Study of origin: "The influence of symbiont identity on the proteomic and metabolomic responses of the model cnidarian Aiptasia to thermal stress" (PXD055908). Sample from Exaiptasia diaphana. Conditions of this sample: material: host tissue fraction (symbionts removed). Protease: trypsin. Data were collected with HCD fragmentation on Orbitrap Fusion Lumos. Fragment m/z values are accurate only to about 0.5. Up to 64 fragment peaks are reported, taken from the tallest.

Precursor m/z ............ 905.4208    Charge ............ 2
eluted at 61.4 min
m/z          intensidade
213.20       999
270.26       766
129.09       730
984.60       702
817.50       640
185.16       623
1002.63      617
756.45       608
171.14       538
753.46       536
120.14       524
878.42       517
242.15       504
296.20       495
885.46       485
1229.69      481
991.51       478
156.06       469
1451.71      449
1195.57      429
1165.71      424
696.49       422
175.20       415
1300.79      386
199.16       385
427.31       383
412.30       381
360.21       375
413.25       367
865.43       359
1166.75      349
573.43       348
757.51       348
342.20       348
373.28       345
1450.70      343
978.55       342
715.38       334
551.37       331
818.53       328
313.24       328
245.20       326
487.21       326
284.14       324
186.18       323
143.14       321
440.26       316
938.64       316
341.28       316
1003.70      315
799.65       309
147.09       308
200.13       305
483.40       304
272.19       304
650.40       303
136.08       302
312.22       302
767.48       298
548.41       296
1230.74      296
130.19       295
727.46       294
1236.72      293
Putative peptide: VLM(ox)PGTGFLYEVDTDH
Est. probability: 99%
Chemical formula: C81H120N18O27S | Mass error: -1.1 ppm | Intensity explained: 24% | Cleavages seen: 8 of 15 | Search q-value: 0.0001 | Source protein: VWFA domain-containing protein (A0A913WT34) | Protein positions: 536-551 | Measured neutral mass: 1808.827 Da
Annotation:
m/z 213.20: b2
m/z 185.16: a2
m/z 120.14: imm. F
m/z 878.42: y7
m/z 991.51: y8
m/z 156.06: y1
m/z 1195.57: y10
m/z 360.21: b3
m/z 342.20: b3-H2O
m/z 1450.70: y13
m/z 715.38: y6
m/z 487.21: y4
m/z 799.65: y14++
m/z 136.08: imm. Y